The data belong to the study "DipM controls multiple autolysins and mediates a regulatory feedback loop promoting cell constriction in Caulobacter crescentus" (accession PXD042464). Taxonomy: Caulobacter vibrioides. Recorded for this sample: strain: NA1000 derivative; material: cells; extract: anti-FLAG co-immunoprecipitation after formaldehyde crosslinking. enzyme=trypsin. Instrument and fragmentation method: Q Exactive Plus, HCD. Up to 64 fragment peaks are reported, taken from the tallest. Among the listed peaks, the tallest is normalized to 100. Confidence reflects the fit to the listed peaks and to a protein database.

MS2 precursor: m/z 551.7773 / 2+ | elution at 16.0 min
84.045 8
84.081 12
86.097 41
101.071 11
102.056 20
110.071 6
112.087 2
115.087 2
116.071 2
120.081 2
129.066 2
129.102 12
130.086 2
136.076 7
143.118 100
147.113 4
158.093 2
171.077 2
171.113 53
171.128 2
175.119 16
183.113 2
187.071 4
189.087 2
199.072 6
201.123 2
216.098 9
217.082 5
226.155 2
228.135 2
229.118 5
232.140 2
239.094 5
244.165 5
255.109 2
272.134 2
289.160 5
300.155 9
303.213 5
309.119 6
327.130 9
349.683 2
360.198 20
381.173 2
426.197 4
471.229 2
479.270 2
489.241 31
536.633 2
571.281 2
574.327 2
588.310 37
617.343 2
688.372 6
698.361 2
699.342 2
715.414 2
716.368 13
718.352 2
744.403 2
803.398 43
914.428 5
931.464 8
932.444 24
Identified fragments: 84.045 is E-H2O immonium, 86.097 is L/I immonium, 101.071 is Q immonium, 102.056 is E immonium, 112.087 is R-NH3 immonium, 143.118 is a2, 158.093 is y1-NH3, 171.113 is b2, 175.119 is y1, 189.087 is ES-CO internal, 199.072 is ES-H2O internal, 201.123 is VE-CO internal, 216.098 is SQ internal, 217.082 is ES internal, 228.135 is QV internal, 229.118 is VE internal, 272.134 is y2-NH3, 289.160 is y2, 300.155 is b3, 349.683 is y6-H2O(2+), 360.198 is y3, 471.229 is y4-H2O, 489.241 is y4, 571.281 is y5-NH3, 588.310 is y5, 698.361 is y6-H2O, 699.342 is y6-NH3, 716.368 is y6, 803.398 is y7, 914.428 is y8-H2O, 932.444 is y8
Interpretation: GLESQVEANR
Est. probability: 0.99
Calculated monoisotopic mass: 1101.5415 Da
Bonds covered: 8 of 9
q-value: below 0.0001
Protein: Intermediate filament-like cell shape determinant creS (creS, A0A0H3CD98)
Residues: 268-277
Protein's organism: Caulobacter vibrioides
Precursor neutral mass: 1101.540 Da
Residues whose order the peaks leave open: G1-L2